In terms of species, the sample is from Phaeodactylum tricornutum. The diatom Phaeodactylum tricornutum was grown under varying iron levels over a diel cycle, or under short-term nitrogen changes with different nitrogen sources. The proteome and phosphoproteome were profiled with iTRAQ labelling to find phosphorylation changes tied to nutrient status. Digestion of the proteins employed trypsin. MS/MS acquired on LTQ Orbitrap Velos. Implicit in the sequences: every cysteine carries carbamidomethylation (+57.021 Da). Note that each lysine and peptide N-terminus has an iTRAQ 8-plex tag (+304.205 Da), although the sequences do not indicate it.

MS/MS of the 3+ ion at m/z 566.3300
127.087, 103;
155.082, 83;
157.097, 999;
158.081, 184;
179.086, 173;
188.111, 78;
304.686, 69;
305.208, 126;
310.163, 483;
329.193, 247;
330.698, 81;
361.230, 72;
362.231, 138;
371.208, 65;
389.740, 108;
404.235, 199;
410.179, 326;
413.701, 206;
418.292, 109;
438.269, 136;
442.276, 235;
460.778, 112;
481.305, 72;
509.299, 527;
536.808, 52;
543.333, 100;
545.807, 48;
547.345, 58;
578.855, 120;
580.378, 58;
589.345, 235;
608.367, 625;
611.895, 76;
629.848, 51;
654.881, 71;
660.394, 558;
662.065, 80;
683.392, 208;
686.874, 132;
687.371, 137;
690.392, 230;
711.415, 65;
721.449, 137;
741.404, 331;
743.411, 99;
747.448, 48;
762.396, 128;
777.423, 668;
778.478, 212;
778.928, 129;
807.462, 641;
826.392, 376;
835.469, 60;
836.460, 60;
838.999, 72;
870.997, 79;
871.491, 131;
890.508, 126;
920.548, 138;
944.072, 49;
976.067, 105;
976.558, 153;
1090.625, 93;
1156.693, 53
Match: IGGQFLSTFLPGR (very strong, 99%)
Modifications: only the fixed ones | Chemical formula: C72[13C]7H125N20[15N]O20 | Calculated monoisotopic mass: 1695.9615 Da | Precursor mass error: +3.9 ppm | Explained intensity: 28% | Source protein: aspartate transaminase (AAT_1, B7G9Y7) | Precursor neutral mass: 1695.968 Da | Residues the ladder does not order: G2-Q4, P11-R13
Ion assignments: y7 (777.423); b5 (807.462); b4 (660.394); y3 (329.193); y5 (589.345); y4 (442.276); y6 (690.392); b6 (920.548); y8 (890.508); b1 (418.292); b8-H2O (1090.625)